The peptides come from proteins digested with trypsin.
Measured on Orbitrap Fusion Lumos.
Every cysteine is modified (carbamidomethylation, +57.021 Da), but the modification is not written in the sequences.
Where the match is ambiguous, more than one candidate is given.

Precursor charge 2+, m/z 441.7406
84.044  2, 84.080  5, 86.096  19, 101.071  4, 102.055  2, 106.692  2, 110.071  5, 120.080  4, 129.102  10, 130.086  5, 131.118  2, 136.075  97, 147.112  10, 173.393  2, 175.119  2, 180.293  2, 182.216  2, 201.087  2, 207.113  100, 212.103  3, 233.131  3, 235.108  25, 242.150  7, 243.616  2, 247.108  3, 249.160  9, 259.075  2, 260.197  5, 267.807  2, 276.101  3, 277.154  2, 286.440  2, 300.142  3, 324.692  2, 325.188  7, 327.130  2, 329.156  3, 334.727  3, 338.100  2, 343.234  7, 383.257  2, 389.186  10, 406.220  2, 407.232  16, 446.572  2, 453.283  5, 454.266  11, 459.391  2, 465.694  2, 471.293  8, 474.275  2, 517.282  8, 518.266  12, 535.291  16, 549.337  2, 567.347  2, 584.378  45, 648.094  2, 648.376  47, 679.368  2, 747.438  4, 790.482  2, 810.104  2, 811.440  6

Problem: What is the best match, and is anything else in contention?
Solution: AYLQM[Oxidation]LK [0.99]

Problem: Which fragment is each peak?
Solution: [(147.112, "y1"), (260.197, "y2"), (407.232, "y3"), (535.291, "y4"), (648.376, "y5"), (324.692, "y5²⁺"), (811.440, "y6"), (406.220, "y6²⁺"), (235.108, "b2"), (129.102, "y1-H2O"), (130.086, "y1-NH3"), (343.234, "y3-CH4SO"), (471.293, "y4-CH4SO"), (517.282, "y4-H2O"), (518.266, "y4-NH3"), (584.378, "y5-CH4SO"), (747.438, "y6-CH4SO"), (207.113, "a2"), (242.150, "internal LQ"), (249.160, "internal YL-CO"), (276.101, "internal QM[Oxidation]"), (277.154, "internal YL"), (389.186, "internal LQM[Oxidation]"), (84.044, "Q-NH3 immonium"), (84.080, "K-NH3 immonium"), (86.096, "L/I immonium"), (101.071, "Q immonium"), (136.075, "Y immonium")]